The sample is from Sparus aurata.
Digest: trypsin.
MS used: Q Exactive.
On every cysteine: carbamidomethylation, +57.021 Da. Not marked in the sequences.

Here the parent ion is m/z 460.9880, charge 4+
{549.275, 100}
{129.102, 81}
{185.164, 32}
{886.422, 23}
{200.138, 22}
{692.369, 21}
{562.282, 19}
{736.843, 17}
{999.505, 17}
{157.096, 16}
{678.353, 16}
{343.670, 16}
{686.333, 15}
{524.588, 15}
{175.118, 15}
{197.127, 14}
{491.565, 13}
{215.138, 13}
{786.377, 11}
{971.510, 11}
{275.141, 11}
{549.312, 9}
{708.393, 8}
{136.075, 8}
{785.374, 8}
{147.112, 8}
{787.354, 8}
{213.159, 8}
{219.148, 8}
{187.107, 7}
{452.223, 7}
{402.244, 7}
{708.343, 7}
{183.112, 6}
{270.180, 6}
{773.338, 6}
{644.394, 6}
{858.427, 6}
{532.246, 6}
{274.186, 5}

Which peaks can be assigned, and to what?
  175.118 y1
  452.223 y3
  549.275 y4
  275.141 y4++
  686.333 y5
  343.670 y5++
  736.843 y12++
  491.565 y12+++
  786.377 y13++
  524.588 y13+++
  562.282 y14+++
  157.096 b2
  270.180 b3
  532.246 y4-NH3
  129.102 a2
  185.164 internal VL-CO
  197.127 internal TI-H2O
  213.159 internal VL
  215.138 internal TI
  136.075 imm. Y

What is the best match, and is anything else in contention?
1. GVLVGERDDTIHPNYR (99%)

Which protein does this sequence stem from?
Calpastatin (cast, A0A671UB59), residues 422 to 437.

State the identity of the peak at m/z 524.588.
m/z 524.588 represents y13+++, namely the last 13 residues (VGERDDTIHPNYR), charge 3+.

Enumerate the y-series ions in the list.
y1, y3, y4, y5, y12, y13 and y14.